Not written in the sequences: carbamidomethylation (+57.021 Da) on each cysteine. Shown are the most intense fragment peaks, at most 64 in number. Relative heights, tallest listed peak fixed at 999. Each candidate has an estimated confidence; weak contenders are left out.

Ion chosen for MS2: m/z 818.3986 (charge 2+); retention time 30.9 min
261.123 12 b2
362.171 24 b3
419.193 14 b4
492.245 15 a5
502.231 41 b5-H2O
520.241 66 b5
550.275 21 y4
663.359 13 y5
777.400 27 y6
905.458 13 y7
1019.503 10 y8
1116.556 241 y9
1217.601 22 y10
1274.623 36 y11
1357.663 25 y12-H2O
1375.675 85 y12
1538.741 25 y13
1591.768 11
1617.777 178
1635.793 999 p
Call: PYTGTPNQNLNNFR
Confidence: confident, 99%
Monoisotopic mass: 1634.7801 Da
Precursor error: +1.5 ppm
Intensity explained: 90%
Bond coverage: 10 of 13
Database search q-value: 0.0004
Protein's organism: Chryseobacterium nematophagum
Observed mass: 1634.783 Da
Cleavage: one end was not made by the enzyme
Order not shown by the fragments: N11-R14

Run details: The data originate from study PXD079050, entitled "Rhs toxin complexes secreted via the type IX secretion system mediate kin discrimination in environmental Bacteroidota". Sample source (organism): Chryseobacterium nematophagum. Sample conditions: material: culture supernatant (secreted proteins); genotype: wild type; time: overnight culture; extract: TCA precipitation. Digest: trypsin. The mass spectrometer was timsTOF HT.